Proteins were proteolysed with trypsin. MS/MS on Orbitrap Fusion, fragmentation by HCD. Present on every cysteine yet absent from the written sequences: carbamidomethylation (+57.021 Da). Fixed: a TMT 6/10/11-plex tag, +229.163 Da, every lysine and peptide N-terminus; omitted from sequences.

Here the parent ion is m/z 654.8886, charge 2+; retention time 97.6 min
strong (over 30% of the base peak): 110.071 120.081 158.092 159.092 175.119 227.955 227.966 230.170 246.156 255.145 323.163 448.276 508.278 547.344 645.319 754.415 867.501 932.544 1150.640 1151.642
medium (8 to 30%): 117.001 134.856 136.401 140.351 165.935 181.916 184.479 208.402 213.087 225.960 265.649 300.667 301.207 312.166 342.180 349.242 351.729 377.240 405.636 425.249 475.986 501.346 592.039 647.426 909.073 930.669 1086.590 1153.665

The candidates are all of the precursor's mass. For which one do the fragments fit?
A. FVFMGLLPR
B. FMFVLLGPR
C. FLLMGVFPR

Candidate B. Ion matches (b and y): 4 for A, 6 for B and 3 for C.

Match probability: 0.98
Fragment annotation:
| m/z | ion |
|---|---|
| 175.119 | y1 |
| 932.544 | y8 |
| 377.240 | b1 |
| 508.278 | b2 |
| 754.415 | b4 |
| 867.501 | b5 |
| 158.092 | y1-NH3 |
| 255.145 | y2-NH3 |
| 312.166 | y3-NH3 |
| 425.249 | y4-NH3 |
| 349.242 | a1 |
| 120.081 | F immonium |
| 230.170 | tag ion |